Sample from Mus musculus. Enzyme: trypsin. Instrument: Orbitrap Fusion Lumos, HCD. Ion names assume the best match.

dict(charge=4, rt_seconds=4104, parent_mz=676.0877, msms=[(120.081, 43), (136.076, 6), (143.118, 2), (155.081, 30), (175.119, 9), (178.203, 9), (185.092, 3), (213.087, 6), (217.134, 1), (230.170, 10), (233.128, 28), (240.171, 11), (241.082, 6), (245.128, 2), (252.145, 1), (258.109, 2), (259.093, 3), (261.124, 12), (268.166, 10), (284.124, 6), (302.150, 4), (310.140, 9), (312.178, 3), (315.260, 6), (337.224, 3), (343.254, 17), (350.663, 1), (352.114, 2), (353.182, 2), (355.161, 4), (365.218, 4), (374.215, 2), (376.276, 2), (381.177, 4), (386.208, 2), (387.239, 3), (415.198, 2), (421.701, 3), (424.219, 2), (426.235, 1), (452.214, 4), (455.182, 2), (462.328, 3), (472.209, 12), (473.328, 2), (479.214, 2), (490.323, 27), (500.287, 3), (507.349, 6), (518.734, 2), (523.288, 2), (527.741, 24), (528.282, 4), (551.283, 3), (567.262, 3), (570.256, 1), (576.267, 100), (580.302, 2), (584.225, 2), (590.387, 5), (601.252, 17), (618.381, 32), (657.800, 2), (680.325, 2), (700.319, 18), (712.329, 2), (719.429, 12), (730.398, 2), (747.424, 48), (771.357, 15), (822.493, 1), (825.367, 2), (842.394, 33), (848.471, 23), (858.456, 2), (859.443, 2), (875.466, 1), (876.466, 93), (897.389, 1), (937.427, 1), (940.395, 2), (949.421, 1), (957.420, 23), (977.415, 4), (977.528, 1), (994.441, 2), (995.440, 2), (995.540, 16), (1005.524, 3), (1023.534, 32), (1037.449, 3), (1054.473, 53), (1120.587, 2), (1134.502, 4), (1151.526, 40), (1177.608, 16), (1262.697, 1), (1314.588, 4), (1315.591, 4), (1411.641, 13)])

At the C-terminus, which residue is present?
Arginine, symbol R.

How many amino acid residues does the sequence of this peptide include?
21 amino acid residues.

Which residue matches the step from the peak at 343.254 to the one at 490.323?
Subtraction gives 147.069, which matches the residue mass of phenylalanine (F) (147.068).

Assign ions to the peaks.
175.119 [y1 +R], 312.178 [y2 +H], 472.209 [y3 +C(cam)], 601.252 [y4 +E], 700.319 [y5 +V], 350.663 [y5^2+], 771.357 [y6 +A], 842.394 [y7 +A], 421.701 [y7^2+], 957.420 [y8 +D], 479.214 [y8^2+], 1054.473 [y9 +P], 527.741 [y9^2+], 1151.526 [y10 +P], 576.267 [y10^2+], 1314.588 [y11 +Y], 657.800 [y11^2+], 1411.641 [y12 +P], 343.254 [b1 +(tmt)-L], 490.323 [b2 +F], 618.381 [b3 +Q], 747.424 [b4 +E], 876.466 [b5 +E], 1023.534 [b6 +F], 1120.587 [b7 +P], 1177.608 [b8 +G], 455.182 [y3-NH3], 584.225 [y4-NH3], 825.367 [y7-NH3], 940.395 [y8-NH3], 1037.449 [y9-NH3], 518.734 [y9-H2O^2+], 1134.502 [y10-NH3], 567.262 [y10-H2O^2+], 730.398 [b4-NH3], 858.456 [b5-H2O], 859.443 [b5-NH3], 1005.524 [b6-H2O], 315.260 [a1], 462.328 [a2], 590.387 [a3], 719.429 [a4], 848.471 [a5], 995.540 [a6], 155.081 [internal-PG], 185.092 [internal-PD-CO], 213.087 [internal-PD], 217.134 [internal-FP-CO], 233.128 [internal-PY-CO], 241.082 [internal-EE-H2O], 245.128 [internal-FP], 258.109 [internal-QE], 259.093 [internal-EE], 261.124 [internal-PY], 268.166 [internal-PGI], 284.124 [internal-PDA], 302.150 [internal-FPG], 310.140 [internal-PPD], 355.161 [internal-PDAA], 365.218 [internal-PGIP], 381.177 [internal-PPDA], 452.214 [internal-PPDAA], 528.282 [internal-PGIPY], 551.283 [internal-PPDAAV], 570.256 [internal-PYPPD], 120.081 [imm F], 136.076 [imm Y], 230.170 [whole tag], 1315.591 [y11 M+1]

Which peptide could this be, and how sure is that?
(tmt)-LFQEEFPGIPYPPDAAVEC(cam)HR, probability 99%

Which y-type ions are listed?
y1, y2, y3, y4, y5, y6, y7, y8, y9, y10, y11 and y12.

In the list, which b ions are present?
b1, b2, b3, b4, b5, b6, b7 and b8.

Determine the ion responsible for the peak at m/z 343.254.
m/z: 343.254 | Ion: b1 | Description: the first residue (L), charge 1+